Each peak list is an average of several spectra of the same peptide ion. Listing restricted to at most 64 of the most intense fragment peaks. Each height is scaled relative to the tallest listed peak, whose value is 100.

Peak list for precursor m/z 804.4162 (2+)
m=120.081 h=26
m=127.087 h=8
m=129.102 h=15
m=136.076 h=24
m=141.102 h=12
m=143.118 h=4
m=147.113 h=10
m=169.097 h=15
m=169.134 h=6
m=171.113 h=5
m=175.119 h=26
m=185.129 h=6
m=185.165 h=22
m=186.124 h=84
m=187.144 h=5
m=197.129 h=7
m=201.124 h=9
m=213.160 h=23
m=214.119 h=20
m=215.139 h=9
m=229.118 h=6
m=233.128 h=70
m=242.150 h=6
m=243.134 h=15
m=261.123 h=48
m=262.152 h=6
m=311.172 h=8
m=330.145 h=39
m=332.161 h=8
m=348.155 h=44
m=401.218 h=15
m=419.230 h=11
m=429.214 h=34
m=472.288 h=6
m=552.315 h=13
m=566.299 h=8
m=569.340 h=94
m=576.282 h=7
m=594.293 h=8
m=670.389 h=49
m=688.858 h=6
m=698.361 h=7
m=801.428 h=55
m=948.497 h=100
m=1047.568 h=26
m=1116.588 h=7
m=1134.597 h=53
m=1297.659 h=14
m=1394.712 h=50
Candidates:
  NVPYSVFMTPPLSR, confident
Calculated monoisotopic mass: 1606.8177 Da | Explained intensity: 79% | Order not shown by the fragments: N1-V2, P11-L12
Fragment ions:
m=120.081 h=26 "imm. F"
m=127.087 h=8 "n/a"
m=129.102 h=15 "n/a"
m=136.076 h=24 "imm. Y"
m=141.102 h=12 "n/a"
m=143.118 h=4 "n/a"
m=147.113 h=10 "n/a"
m=169.097 h=15 "n/a"
m=169.134 h=6 "int(VP-CO)"
m=171.113 h=5 "n/a"
m=175.119 h=26 "y1"
m=185.129 h=6 "n/a"
m=185.165 h=22 "n/a"
m=186.124 h=84 "a2"
m=187.144 h=5 "n/a"
m=197.129 h=7 "int(VP)"
m=201.124 h=9 "int(LS)"
m=213.160 h=23 "n/a"
m=214.119 h=20 "b2"
m=215.139 h=9 "n/a"
m=229.118 h=6 "n/a"
m=233.128 h=70 "int(PY-CO)"
m=242.150 h=6 "n/a"
m=243.134 h=15 "n/a"
m=261.123 h=48 "int(PY)"
m=262.152 h=6 "y2"
m=311.172 h=8 "b3"
m=330.145 h=39 "int(MTP)"
m=332.161 h=8 "n/a"
m=348.155 h=44 "int(PYS)"
m=401.218 h=15 "y7(2+)"
m=419.230 h=11 "n/a"
m=429.214 h=34 "n/a"
m=472.288 h=6 "y4"
m=552.315 h=13 "y5-NH3"
m=566.299 h=8 "n/a"
m=569.340 h=94 "y5"
m=576.282 h=7 "n/a"
m=594.293 h=8 "int(PYSVF)"
m=670.389 h=49 "y6"
m=688.858 h=6 "y12-H2O(2+)"
m=698.361 h=7 "n/a"
m=801.428 h=55 "y7"
m=948.497 h=100 "y8"
m=1047.568 h=26 "y9"
m=1116.588 h=7 "y10-H2O"
m=1134.597 h=53 "y10"
m=1297.659 h=14 "y11"
m=1394.712 h=50 "y12"

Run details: The sample analysed here came from Escherichia coli. Fragmentation mode: HCD.